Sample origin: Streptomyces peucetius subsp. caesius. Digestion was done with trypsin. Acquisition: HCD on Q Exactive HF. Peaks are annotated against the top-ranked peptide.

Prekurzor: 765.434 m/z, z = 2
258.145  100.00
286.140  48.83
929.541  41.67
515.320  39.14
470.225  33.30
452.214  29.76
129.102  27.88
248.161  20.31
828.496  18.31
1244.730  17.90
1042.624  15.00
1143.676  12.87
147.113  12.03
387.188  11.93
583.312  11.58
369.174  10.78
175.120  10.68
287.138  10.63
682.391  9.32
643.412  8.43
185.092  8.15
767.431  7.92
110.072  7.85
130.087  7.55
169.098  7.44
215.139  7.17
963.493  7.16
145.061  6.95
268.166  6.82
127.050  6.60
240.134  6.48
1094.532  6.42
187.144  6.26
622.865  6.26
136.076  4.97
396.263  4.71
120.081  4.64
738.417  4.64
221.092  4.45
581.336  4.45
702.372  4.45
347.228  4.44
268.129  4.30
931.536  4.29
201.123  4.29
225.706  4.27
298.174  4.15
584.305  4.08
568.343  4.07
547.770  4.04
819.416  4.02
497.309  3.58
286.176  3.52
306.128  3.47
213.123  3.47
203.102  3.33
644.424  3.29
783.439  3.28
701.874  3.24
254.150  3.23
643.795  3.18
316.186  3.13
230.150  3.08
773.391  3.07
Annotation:
147.113 y1
248.161 y2
347.228 y3
515.320 y5
643.412 y6
828.496 y8
929.541 y9
1042.624 y10
1143.676 y11
1244.730 y12
622.865 y12++
286.140 b2
387.188 b3
702.372 b6
129.102 y1-H2O
130.087 y1-NH3
230.150 y2-H2O
497.309 y5-H2O
268.129 b2-H2O
369.174 b3-H2O
470.225 b4-H2O
583.312 b5-H2O
145.061 a1
258.145 a2
169.098 int PA
185.092 int TT-H2O
187.144 int LT-CO
201.123 int VT
203.102 int TT
215.139 int LT
268.166 int PAV
298.174 int LTT-H2O
316.186 int LTT
396.263 int KPAV
First choice: (+57.02)-DLTTITGQKPAVTK (60%); D(+57.02)LTTITGQKPAVTK (10%); other (30%)
Precursor neutral mass: 1528.853 Da